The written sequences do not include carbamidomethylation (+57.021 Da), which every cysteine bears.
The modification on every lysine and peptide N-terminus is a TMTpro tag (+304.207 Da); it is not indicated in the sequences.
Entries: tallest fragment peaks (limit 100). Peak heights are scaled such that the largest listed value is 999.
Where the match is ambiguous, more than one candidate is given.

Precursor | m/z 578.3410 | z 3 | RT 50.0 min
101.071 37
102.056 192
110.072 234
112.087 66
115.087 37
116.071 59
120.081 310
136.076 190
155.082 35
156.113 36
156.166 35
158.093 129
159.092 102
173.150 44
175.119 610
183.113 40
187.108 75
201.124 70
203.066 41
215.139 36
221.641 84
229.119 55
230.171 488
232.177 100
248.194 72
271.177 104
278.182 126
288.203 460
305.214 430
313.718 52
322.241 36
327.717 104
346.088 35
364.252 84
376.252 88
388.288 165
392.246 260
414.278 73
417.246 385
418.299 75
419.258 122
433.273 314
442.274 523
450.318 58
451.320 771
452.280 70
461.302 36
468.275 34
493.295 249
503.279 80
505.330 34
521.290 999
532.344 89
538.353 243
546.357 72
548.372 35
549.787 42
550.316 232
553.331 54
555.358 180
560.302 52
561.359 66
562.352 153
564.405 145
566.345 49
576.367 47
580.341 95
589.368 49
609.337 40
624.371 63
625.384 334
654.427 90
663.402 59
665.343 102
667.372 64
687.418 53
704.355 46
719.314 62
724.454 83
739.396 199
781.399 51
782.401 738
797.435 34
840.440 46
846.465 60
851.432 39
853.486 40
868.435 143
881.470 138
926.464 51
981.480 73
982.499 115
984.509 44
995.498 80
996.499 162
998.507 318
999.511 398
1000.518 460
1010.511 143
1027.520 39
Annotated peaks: 451.320 -> y1 | 564.405 -> y2 | 442.274 -> b1 | 221.641 -> b1++ | 555.358 -> b2 | 278.182 -> b2++ | 654.427 -> b3 | 327.717 -> b3++ | 549.787 -> b7++ | 414.278 -> a1 | 110.072 -> Imm-H | 305.214 -> whole tag
Potential peptides:
- HIVVDDDALK	probable, 95%
PTMs: only the fixed ones
Chemical formula: C65[13C]14H131N15[15N]4O23
Monoisotopic mass: 1732.0016 Da
Bond coverage: 6 of 9
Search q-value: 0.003
Measured neutral mass: 1732.001 Da
Another precursor seems to contribute: QFSDVEVSSK, 3+, precursor 578.66. Ions: 538.353 -> y2 | 580.341 -> b2 | 625.384 -> y3 | 667.372 -> b3 | 724.454 -> y4 | 782.401 -> b4 | 881.470 -> b5 | 1010.511 -> b6

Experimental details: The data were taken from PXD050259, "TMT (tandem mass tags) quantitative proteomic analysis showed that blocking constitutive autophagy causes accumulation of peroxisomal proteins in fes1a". Sample: Arabidopsis thaliana. Recorded for this sample: material: seedlings; medium: MS solid medium. Peptides were produced with trypsin as the protease. Acquired on Q Exactive HF with HCD.